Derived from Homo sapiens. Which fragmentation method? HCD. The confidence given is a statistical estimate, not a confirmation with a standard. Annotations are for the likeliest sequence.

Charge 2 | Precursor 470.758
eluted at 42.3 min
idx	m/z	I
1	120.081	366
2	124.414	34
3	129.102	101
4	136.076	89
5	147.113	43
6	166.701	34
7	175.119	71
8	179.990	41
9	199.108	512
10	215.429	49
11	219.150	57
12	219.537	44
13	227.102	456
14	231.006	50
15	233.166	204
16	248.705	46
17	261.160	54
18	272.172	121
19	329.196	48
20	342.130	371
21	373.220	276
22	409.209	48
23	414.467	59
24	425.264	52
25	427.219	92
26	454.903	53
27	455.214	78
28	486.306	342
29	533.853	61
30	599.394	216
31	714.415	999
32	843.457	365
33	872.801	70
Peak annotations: 175.12 y1, 272.17 y2, 373.22 y3, 486.31 y4, 599.39 y5, 714.42 y6, 843.46 y7, 227.10 b2, 342.13 b3, 455.21 b4, 199.11 a2, 427.22 a4
What it could be:
1) PEDLLTPR - 99%
Formula: C41H69N11O14
Monoisotopic mass: 939.5025 Da
Bond coverage: 7 of 7
Protein: Large ribosomal subunit protein mL64 (GADD45GIP1, Q8TAE8)
Position in protein: 42-49
Species: Homo sapiens
Observed mass: 939.501 Da
Residues the ladder does not order: none